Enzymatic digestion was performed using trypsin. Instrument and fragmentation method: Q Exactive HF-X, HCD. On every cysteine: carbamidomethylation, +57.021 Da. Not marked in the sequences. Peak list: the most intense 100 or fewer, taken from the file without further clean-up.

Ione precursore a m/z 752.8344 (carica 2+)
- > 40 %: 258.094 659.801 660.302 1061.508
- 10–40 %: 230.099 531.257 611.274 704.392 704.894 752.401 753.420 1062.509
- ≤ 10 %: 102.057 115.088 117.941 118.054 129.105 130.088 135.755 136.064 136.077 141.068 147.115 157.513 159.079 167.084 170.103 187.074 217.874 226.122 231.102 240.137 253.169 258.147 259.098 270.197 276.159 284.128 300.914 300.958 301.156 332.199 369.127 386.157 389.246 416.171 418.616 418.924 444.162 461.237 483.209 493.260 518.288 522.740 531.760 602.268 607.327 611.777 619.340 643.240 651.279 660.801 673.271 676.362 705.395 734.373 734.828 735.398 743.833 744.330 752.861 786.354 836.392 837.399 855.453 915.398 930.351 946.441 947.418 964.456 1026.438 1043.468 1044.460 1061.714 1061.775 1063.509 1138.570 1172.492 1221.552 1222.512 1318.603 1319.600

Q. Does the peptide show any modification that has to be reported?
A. Modifications to report: none.

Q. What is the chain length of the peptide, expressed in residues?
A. 13 residues in total.

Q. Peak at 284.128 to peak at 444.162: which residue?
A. Subtraction gives 160.034, which matches the residue mass of cysteine (C) with carbamidomethylation (160.031).

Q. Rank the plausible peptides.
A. GEPCPQCGTEIEK
Confidence: 0.99
Competing matches: none found

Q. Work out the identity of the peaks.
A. 147.115 is y1, 276.159 is y2, 389.246 is y3, 518.288 is y4, 619.340 is y5, 676.362 is y6, 836.392 is y7, 964.456 is y8, 1061.508 is y9, 531.257 is y9^2, 1221.552 is y10, 611.274 is y10^2, 1318.603 is y11, 659.801 is y11^2, 187.074 is b2, 284.128 is b3, 444.162 is b4, 129.105 is y1-18, 130.088 is y1-17, 258.147 is y2-18, 946.441 is y8-18, 522.740 is y9-17^2, 602.268 is y10-18^2, 159.079 is a2, 743.833 is precursor-18^2, 226.122 is internal PQ, 230.099 is internal PC-28, 231.102 is internal TE, 258.094 is internal PC, 386.157 is internal CPQ, 483.209 is internal PCPQ, 643.240 is internal PCPQC, 673.271 is internal PQCGTE, 102.057 is E immonium, 259.098 is internal PC iso1, 531.760 is y9^2 iso1, 611.777 is y10^2 iso1, 660.302 is y11^2 iso1, 660.801 is y11^2 iso2, 744.330 is precursor-18^2 iso1, 837.399 is y7 iso1, 1062.509 is y9 iso1, 1063.509 is y9 iso2, 1319.600 is y11 iso1

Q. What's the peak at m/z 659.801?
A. The peak at m/z 659.801 is assigned to y11^2, which represents the last 11 residues (PCPQCGTEIEK), charge 2+.